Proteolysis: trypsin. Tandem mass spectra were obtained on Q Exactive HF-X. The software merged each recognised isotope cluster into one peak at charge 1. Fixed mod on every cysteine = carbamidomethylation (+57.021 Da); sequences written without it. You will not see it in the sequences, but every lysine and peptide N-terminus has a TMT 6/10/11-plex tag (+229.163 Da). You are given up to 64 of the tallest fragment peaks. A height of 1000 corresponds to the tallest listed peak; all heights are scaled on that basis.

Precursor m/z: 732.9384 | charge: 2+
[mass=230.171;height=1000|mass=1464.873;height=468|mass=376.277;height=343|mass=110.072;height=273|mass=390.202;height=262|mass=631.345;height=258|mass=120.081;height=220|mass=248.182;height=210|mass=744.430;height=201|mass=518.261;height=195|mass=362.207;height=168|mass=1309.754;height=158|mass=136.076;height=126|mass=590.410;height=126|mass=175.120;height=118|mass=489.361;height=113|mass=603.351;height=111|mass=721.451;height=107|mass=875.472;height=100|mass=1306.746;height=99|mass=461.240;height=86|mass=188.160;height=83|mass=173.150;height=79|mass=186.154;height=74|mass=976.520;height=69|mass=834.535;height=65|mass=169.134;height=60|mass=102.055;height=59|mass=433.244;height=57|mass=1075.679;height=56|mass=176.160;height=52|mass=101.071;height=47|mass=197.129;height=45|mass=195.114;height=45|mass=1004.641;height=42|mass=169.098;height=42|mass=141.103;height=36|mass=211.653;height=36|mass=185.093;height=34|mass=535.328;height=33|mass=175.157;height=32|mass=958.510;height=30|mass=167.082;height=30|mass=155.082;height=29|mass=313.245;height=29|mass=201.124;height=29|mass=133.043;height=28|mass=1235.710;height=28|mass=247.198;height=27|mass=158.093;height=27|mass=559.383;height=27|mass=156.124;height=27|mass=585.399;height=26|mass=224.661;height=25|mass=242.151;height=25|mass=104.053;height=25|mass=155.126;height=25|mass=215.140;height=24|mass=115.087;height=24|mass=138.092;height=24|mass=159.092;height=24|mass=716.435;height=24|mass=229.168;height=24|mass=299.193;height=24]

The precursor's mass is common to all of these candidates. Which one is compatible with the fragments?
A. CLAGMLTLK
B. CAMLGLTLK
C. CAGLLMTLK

Chosen: C (CAGLLMTLK). Compare the matched b and y ions: 9 for A, 9 for B and 14 for C.

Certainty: 99%
Peak annotations: 376.28 -> y1; 489.36 -> y2; 590.41 -> y3; 721.45 -> y4; 834.54 -> y5; 1004.64 -> y7; 1075.68 -> y8; 390.20 -> b1; 461.24 -> b2; 518.26 -> b3; 631.35 -> b4; 744.43 -> b5; 875.47 -> b6; 976.52 -> b7; 958.51 -> b7-H2O; 362.21 -> a1; 433.24 -> a2; 603.35 -> a4; 716.44 -> a5; 1464.87 -> p; 242.15 -> internal AGL; 104.05 -> imm(M); 133.04 -> imm(C(cam)); 230.17 -> cleaved tag